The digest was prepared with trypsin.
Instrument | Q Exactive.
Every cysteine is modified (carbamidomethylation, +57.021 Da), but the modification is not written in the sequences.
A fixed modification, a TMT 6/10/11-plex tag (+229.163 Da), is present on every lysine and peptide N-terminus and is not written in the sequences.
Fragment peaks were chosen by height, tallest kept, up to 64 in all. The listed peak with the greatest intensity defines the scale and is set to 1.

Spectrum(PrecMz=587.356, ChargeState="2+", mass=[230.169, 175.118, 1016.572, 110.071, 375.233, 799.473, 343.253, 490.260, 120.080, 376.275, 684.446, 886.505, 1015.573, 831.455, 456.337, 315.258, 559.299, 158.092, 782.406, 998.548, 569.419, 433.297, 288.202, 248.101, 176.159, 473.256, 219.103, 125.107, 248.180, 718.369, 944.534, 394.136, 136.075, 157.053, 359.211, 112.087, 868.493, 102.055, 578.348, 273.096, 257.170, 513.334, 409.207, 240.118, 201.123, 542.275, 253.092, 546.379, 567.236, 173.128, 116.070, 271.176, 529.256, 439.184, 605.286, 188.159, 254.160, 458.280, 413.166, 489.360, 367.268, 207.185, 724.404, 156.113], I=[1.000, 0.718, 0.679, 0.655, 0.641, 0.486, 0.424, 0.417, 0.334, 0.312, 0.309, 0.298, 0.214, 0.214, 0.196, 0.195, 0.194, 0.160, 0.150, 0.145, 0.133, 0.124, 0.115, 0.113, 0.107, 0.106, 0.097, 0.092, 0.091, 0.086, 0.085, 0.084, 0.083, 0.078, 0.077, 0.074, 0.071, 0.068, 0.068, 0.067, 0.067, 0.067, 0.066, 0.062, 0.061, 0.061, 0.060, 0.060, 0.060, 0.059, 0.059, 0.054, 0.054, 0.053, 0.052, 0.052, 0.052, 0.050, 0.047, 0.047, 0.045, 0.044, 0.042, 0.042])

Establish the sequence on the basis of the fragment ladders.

Precursor m/z = 587.356, charge = 2+, neutral mass = 1172.697 Da.

y ions in order from the C-terminus, measured from water plus a proton (19.018):
y1 175.118: +156.100 = R
y2 288.202: +113.084 = L/I
y3 375.233: +87.031 = S
y4 490.260: +115.027 = D
y5 605.286: +115.026 = D
y6 718.369: +113.083 = L/I
y7 831.455: +113.086 = L/I
From the last y ion up to MH+: 342.25 = L/I with the terminal +229.16

b-ion series, N-terminus onward, starting at 1.007 (a proton):
b1 343.253: +342.246 = L/I with the terminal +229.16
b2 456.337: +113.084 = L/I
b3 569.419: +113.082 = L/I
b4 684.446: +115.027 = D
b5 799.473: +115.027 = D
b6 886.505: +87.032 = S
Step from the last b ion to MH+ less water: 269.19 = a gap consistent with L/I + R

So the match is ILLDDSIR, and its mass works out to 1172.697 Da. The mass differences alone cannot distinguish L from I.

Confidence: confident, 99%
Marked peaks: [(175.118, "y1+"), (288.202, "y2+"), (375.233, "y3+"), (490.260, "y4+"), (605.286, "y5+"), (718.369, "y6+"), (831.455, "y7+"), (343.253, "b1+"), (456.337, "b2+"), (569.419, "b3+"), (684.446, "b4+"), (799.473, "b5+"), (886.505, "b6+"), (158.092, "y1-NH3+"), (271.176, "y2-NH3+"), (868.493, "b6-H2O+"), (315.258, "a1+"), (578.348, "prec-H2O++"), (173.128, "SI-CO internal"), (201.123, "SI internal"), (112.087, "immonium R-NH3"), (230.169, "intact tag")]